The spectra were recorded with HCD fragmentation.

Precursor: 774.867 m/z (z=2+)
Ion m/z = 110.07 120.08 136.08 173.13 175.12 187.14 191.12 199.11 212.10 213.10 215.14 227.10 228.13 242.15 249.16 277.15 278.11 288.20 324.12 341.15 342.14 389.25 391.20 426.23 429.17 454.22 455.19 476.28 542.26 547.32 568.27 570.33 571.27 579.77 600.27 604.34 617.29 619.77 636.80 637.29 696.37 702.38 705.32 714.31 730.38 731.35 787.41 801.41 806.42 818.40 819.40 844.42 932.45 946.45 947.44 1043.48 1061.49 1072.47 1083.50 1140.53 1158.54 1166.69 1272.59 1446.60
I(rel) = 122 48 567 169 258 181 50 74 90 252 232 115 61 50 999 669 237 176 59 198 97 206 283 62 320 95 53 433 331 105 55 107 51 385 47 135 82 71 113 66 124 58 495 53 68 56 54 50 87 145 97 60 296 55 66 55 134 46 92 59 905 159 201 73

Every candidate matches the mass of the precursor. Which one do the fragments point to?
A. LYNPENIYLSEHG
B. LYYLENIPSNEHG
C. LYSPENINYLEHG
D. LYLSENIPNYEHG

Choice A, LYNPENIYLSEHG.

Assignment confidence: 99%
Peak identities:
249.16 a2
1158.54 y10
277.15 b2
136.08 imm(Y)
705.32 y6
579.77 y10^2+
542.26 y5
429.17 y4
932.45 y8
391.20 b3
213.10 y2
278.11 int YN
1272.59 y11
341.15 int NPE
818.40 y7
1061.49 y9
110.07 imm(H)
227.10 int PE
636.80 y11^2+
342.14 y3
212.10 int NP
617.29 b5
199.11 int PE-CO
730.38 int PENIYL
228.13 int NI
844.42 b7
1140.53 y10-H2O
1043.48 y9-H2O
714.31 b6-NH3
455.19 int NPEN
571.27 y10-NH3^2+
600.27 b5-NH3